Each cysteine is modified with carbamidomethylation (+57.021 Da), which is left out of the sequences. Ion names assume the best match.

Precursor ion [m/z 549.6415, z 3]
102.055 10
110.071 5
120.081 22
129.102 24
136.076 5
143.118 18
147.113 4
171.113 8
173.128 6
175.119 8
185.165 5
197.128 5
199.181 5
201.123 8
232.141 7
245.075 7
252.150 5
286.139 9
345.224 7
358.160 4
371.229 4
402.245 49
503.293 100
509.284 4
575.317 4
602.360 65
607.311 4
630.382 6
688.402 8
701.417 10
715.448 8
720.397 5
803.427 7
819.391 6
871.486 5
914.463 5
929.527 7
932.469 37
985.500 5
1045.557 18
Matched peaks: {"y5+": 503.293, "y6+": 602.360, "y4+": 402.245, "b8+": 932.469, "imm(F)": 120.081, "int. GI-CO": 143.118, "b9+": 1045.557, "imm(E)": 102.055, "int. GID": 286.139, "b6+": 688.402, "int. GI": 171.113, "int. VT": 201.123, "y1+": 175.119, "y7+": 715.448, "y3+": 345.224, "int. DE": 245.075, "b7+": 803.427, "y2+": 232.141, "int. VT-CO": 173.128, "y5++": 252.150, "b8-H2O+": 914.463, "int. IDE": 358.160, "b5+": 575.317, "b3+": 371.229}
Call: LKEFGIDEIVTGIGR
Assignment confidence: near certain
Calculated monoisotopic mass: 1645.9039 Da
Precursor error: -0.8 ppm
Organism: Rhizobium johnstonii
Observed mass: 1645.903 Da

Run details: Proteins were digested with trypsin. MS2 spectra: HCD, acquired on Orbitrap Exploris 480.